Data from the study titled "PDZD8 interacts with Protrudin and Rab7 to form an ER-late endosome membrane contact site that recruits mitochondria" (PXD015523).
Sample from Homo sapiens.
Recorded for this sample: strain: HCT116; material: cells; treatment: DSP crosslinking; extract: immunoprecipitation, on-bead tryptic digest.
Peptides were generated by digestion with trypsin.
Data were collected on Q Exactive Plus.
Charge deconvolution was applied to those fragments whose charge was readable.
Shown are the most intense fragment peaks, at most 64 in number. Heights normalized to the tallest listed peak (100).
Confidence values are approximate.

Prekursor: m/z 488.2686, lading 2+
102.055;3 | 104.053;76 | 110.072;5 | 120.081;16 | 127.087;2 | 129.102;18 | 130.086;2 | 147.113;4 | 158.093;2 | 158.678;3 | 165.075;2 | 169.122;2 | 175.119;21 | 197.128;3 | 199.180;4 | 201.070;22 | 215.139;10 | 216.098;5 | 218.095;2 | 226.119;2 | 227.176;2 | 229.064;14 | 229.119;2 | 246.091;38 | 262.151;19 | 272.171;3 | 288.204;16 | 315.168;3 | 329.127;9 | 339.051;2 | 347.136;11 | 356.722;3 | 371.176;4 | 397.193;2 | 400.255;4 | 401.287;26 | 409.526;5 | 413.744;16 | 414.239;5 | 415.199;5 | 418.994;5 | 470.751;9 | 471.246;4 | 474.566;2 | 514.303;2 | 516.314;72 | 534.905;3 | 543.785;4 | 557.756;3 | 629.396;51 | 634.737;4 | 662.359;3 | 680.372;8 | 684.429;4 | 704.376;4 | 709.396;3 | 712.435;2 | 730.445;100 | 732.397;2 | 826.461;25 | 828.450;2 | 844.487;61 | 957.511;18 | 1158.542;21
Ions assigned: 175.12 -> y1 | 288.20 -> y2 | 401.29 -> y3 | 516.31 -> y4 | 629.40 -> y5 | 730.45 -> y6 | 844.49 -> y7 | 246.09 -> b2 | 347.14 -> b3 | 158.09 -> y1-NH3 | 712.44 -> y6-H2O | 356.72 -> y6-H2O++ | 413.74 -> y7-H2O++ | 229.06 -> b2-NH3 | 329.13 -> b3-H2O | 218.10 -> a2 | 197.13 -> int. TL-H2O | 199.18 -> int. IL-CO | 215.14 -> int. TL | 216.10 -> int. NT | 227.18 -> int. IL | 229.12 -> int. LD | 104.05 -> M immonium
Leading candidate: MNTLDILR
Confidence: firm, 99%
Lower-ranked matches: none in contention
PTMs: none
Chemical formula: C41H74N12O13S
Mass error: +0.8 ppm
Explained intensity: 68%
Bond coverage: 7 of 7
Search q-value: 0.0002
Protein match: Transcription factor TFIIIB component B'' homolog (BDP1, A6H8Y1)
Organism: Homo sapiens
Precursor neutral mass: 974.523 Da